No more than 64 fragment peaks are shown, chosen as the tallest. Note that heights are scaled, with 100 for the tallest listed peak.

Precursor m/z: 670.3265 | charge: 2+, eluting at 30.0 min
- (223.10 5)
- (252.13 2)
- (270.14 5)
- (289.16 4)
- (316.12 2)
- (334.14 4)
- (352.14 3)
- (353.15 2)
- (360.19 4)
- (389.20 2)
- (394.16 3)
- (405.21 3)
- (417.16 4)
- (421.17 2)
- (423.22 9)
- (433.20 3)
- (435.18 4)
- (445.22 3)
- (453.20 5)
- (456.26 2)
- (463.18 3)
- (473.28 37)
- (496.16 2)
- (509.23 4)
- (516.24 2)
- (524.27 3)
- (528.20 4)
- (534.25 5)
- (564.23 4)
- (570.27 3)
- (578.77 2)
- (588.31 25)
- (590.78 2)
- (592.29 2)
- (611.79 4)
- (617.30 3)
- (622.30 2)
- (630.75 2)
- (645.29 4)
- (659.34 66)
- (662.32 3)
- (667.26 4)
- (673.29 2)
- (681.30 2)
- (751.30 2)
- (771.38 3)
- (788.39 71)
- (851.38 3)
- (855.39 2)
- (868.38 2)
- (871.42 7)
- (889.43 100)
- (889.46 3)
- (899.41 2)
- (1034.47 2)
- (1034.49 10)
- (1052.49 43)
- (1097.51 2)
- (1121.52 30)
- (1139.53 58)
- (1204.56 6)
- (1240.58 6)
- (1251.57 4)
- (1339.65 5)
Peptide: VTSYTEADLANR
Probability correct: 99%
Modifications: none
Chemical formula: C56H90N16O22
Calculated monoisotopic mass: 1338.6416 Da
Precursor error: -2.3 ppm
Share of listed intensity explained: 81%
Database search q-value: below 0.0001
Neutral mass: 1338.638 Da
Order taken from the database: N11-R12
Fragment assignments:
270.14 → b3-H2O
289.16 → y2
360.19 → y3
394.16 → int YTE
417.16 → int TEAD
433.20 → b4-H2O
445.22 → y8^2
453.20 → int TSYT
456.26 → y4-NH3
473.28 → y4
534.25 → b5-H2O
570.27 → y10^2
588.31 → y5
611.79 → y11-H2O^2
659.34 → y6
681.30 → b6
788.39 → y7
871.42 → y8-H2O
889.43 → y8
1034.49 → y9-H2O
1052.49 → y9
1121.52 → y10-H2O
1139.53 → y10
1240.58 → y11
1339.65 → precursor

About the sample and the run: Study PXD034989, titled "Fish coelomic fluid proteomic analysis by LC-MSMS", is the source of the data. The sample was digested using trypsin. Spectra were acquired on timsTOF Pro.